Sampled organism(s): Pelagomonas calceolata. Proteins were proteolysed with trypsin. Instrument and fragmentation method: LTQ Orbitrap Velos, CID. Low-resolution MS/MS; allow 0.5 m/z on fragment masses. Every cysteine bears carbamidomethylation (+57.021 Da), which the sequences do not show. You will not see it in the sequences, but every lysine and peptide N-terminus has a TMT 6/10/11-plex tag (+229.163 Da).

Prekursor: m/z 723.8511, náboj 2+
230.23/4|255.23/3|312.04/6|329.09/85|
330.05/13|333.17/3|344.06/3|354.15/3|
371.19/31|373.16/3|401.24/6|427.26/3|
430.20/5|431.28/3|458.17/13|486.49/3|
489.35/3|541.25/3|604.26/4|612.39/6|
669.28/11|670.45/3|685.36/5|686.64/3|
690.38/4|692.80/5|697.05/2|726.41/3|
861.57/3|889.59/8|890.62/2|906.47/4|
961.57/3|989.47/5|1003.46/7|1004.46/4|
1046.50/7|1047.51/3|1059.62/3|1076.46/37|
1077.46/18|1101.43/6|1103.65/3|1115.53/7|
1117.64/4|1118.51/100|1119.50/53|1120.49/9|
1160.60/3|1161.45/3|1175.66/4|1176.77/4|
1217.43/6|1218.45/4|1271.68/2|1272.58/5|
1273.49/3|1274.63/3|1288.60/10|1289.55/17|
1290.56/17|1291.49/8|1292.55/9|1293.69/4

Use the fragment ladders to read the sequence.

The neutral mass calculated from the precursor m/z 723.8511 and charge 2+ is 1445.688 Da.

y series, C-terminal end first, starting from the mass of water plus a proton (19.018):
y ion 329.09: +310.07 = a gap (could be F + Y, or M(+15.99) + Y, in either order)
y ion 989.47: +660.38 = a stretch that the mass alone does not identify
y ion 1046.50: +57.03 = G
y ion 1160.60: +114.10 = a mass that would fit N, or G + G
From the last y ion up to MH+: 286.09 = G with the terminal +229.16

b series read N-terminus first; origin at a proton (1.007):
b ion 401.24: +400.23 = a gap (could be G + N, after taking off the terminal +229.16, in either order)
b ion 458.17: +56.93 = G
b ion 612.39: +154.22 = a gap (could be G + P, in either order)
b ion 669.28: +56.89 = G
b ion 726.41: +57.13 = G
b ion 889.59: +163.18 = Y
b ion 1003.46: +113.87 = N
b ion 1118.51: +115.05 = D
b ion 1175.66: +57.15 = G
b ion 1272.58: +96.92 = P
What is left from the last b ion to MH+ less water: 156.10 = R

Partial sequence: G{114.10}G{154.22}GGYNDGPR.

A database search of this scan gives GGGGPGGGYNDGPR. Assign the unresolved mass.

The gap of 114.10 is GG, calculated 114.043.
The gap of 154.22 is PG, calculated 154.074.
Whole peptide: calculated 1445.685 Da, measured 1445.688.

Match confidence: 0.99
What each peak is:
* 255.23 = y2-NH3+
* 329.09 = y3+
* 373.16 = a3+
* 401.24 = b3+
* 427.26 = y4-NH3+
* 430.20 = a4+
* 458.17 = b4+
* 541.25 = y5-NH3+
* 612.39 = b6+
* 669.28 = b7+
* 670.45 = b7+ 13C
* 726.41 = b8+
* 889.59 = b9+
* 890.62 = b9+ 13C
* 989.47 = y10+
* 1003.46 = b10+
* 1004.46 = b10+ 13C
* 1046.50 = y11+
* 1047.51 = y11+ 13C
* 1101.43 = b11-NH3+
* 1118.51 = b11+
* 1119.50 = b11+ 13C
* 1160.60 = y13+
* 1161.45 = y13+ 13C
* 1175.66 = b12+
* 1176.77 = b12+ 13C
* 1272.58 = b13+
* 1273.49 = b13+ 13C